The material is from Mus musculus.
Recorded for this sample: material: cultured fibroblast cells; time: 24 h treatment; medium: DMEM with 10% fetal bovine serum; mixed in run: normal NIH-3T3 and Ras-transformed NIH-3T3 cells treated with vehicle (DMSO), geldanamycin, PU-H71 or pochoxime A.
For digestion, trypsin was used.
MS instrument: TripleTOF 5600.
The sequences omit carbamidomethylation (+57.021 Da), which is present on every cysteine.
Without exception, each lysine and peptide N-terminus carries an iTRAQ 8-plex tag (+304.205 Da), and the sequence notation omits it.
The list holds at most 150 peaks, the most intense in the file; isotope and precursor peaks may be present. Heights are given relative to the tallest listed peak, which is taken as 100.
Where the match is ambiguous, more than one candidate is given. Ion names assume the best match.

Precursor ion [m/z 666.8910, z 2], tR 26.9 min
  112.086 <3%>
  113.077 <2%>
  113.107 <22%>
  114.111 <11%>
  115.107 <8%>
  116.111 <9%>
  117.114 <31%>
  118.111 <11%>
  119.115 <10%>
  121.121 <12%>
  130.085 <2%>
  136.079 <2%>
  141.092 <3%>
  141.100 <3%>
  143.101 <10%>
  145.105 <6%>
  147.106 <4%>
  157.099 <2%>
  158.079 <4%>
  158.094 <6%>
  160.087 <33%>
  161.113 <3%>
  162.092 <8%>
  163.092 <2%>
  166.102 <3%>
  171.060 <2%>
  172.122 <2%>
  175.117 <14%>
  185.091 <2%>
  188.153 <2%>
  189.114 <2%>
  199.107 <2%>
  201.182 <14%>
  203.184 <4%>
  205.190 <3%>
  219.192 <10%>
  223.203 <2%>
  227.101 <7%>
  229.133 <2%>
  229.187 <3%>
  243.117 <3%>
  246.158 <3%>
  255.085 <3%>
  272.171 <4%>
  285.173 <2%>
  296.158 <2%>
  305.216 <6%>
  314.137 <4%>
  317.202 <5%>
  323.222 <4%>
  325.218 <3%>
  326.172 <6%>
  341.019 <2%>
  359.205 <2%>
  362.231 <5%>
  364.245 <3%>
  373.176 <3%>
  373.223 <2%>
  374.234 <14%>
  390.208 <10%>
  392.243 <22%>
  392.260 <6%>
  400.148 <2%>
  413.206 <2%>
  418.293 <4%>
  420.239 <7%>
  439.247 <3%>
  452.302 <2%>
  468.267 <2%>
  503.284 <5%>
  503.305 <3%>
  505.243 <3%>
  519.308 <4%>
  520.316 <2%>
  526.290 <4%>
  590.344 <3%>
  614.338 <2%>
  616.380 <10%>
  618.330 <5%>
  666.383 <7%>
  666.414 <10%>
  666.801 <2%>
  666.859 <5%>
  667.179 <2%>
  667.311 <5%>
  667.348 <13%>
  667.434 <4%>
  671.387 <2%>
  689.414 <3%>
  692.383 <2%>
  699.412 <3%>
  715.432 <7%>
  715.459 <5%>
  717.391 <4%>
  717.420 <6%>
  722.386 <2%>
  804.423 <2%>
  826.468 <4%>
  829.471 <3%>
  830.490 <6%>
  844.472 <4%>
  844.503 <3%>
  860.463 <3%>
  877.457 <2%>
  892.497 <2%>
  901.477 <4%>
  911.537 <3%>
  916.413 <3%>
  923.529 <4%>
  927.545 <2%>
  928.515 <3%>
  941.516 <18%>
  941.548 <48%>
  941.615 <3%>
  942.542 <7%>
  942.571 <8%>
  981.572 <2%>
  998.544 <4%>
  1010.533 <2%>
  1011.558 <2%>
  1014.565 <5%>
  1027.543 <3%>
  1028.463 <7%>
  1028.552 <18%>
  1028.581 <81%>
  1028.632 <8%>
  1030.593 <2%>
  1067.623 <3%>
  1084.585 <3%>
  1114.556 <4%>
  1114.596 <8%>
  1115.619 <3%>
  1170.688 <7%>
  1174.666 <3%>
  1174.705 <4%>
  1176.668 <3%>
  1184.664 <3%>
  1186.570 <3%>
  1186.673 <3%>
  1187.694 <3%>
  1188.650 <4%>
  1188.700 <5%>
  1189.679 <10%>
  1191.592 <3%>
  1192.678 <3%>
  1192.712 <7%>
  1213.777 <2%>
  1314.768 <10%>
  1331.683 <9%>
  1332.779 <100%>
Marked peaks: y1+ +R (175.12); y2+ +A (246.16); y4+ +GS (390.21); y5+ +L (503.28); y6+ +L (616.38); y7+ +V (715.46); y8+ +E (844.50); y9+ +P (941.55); b1+ +S (392.24); b3+ +PE (618.33); b4+ +V (717.42); b5+ +L (830.49); y1-NH3+ (158.09); y2-NH3+ (229.13); y4-NH3+ (373.18); y8-H2O+ (826.47); y9-H2O+ (923.53); a1+ (364.25); a3+ (590.34); a4+ (689.41); parent+ (1332.78); internal-PEV (326.17); imm R-NH3 (112.09); reporter (113.11); reporter (114.11); reporter (115.11); reporter (116.11); reporter (117.11); reporter (118.11); reporter (119.12); reporter (121.12)
Best hit: SPEVLLGSAR
Probability correct: 99%
Mods: only the fixed ones | Elemental formula: C51[13C]7H101N16[15N]O18 | Precursor mass error: -3.1 ppm | Intensity explained: 38% | Bonds covered: 8 of 9 | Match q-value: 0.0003 | Order not shown by the fragments: G7-S8